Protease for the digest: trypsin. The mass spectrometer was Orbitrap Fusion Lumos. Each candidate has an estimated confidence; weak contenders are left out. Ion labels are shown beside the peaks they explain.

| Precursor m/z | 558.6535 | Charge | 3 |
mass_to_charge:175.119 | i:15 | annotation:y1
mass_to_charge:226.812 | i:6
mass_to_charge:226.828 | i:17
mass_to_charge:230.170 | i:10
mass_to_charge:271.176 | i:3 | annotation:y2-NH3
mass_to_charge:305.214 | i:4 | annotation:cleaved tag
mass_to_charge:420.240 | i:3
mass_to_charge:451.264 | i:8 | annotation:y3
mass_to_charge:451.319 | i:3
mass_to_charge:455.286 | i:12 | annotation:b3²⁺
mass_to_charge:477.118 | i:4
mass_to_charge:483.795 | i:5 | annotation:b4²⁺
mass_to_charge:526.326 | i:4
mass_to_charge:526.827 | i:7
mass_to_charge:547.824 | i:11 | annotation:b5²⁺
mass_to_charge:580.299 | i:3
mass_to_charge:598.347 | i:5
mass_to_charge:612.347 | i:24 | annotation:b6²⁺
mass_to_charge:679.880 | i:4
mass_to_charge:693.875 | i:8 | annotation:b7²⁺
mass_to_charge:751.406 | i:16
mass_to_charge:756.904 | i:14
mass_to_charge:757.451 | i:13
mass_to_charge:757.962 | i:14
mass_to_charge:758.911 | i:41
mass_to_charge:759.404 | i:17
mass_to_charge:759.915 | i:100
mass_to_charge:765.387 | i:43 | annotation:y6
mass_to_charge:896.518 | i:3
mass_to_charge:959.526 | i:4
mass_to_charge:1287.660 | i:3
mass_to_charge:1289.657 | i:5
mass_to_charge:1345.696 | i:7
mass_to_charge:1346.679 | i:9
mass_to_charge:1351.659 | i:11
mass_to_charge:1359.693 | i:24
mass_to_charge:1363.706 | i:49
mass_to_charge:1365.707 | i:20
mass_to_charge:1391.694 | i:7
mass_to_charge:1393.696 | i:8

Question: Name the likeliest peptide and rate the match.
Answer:
#1 [TMTpro]-GK[TMTpro]DGQEYLR (0.99)

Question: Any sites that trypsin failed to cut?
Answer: 1 altogether: after K2.

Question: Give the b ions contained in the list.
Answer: b3, b4, b5, b6 and b7.

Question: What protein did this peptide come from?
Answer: Putative periplasmic protein YcbB (ycbB, Q6MNQ8), residues 384 to 392.

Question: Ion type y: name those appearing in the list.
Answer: y1, y3 and y6.